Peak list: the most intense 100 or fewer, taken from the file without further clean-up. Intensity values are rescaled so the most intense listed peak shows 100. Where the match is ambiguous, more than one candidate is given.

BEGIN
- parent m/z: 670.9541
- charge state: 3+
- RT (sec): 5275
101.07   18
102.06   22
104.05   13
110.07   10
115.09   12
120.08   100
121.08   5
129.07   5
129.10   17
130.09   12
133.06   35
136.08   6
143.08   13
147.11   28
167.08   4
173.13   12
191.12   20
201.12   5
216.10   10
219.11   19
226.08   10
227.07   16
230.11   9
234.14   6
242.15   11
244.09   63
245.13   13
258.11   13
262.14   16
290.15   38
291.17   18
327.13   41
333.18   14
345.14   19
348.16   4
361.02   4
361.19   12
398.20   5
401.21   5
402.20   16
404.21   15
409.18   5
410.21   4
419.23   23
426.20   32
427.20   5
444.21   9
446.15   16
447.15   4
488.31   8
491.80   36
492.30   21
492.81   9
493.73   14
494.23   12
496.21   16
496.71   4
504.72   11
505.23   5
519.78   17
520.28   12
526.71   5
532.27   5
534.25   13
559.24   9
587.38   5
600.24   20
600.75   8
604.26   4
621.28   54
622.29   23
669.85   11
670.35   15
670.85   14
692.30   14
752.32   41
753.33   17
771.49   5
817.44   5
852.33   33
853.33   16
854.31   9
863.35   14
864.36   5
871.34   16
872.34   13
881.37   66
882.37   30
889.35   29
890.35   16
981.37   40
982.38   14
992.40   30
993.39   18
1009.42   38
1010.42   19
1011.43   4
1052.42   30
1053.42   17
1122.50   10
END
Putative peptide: DQTVSDNELQEMSDQGSK
Match probability: 0.99
Mods: none; Molecular formula: C78H127N23O37S; Explained intensity: 53%; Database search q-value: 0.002; Protein: Clusterin (CLU, A0A5F7ZJ02); Protein's organism: Macaca mulatta; Observed mass: 2009.840 Da; Residues the ladder does not order: D1-Q2, S5-E8
Interpreted peaks:
147.11 → y1
234.14 → y2
291.17 → y3
419.23 → y4
534.25 → y5
621.28 → y6
752.32 → y7
881.37 → y8
1009.42 → y9
1122.50 → y10
244.09 → b2
345.14 → b3
444.21 → b4
889.35 → b8
129.10 → y1-H2O
130.09 → y1-NH3
401.21 → y4-H2O
402.20 → y4-NH3
604.26 → y6-NH3
863.35 → y8-H2O
992.40 → y9-NH3
496.21 → y9-H2O++
226.08 → b2-H2O
227.07 → b2-NH3
327.13 → b3-H2O
426.20 → b4-H2O
871.34 → b8-H2O
216.10 → a2
173.13 → int. TV-CO
201.12 → int. TV
230.11 → int. QT
242.15 → int. LQ
258.11 → int. QE
446.15 → int. SDNE
101.07 → imm. Q
102.06 → imm. E
104.05 → imm. M
447.15 → int. SDNE M+1
496.71 → y9-H2O++ M+1
622.29 → y6 M+1
753.33 → y7 M+1
864.36 → y8-H2O M+1
882.37 → y8 M+1
890.35 → b8 M+1
1010.42 → y9 M+1
1011.43 → y9 M+2

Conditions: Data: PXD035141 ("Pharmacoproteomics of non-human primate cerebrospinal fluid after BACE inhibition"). Sample species: Macaca mulatta. Experimental condition: material: cerebrospinal fluid. Cleaved with trypsin. The measurements used Q Exactive as the mass spectrometer and HCD for fragmentation.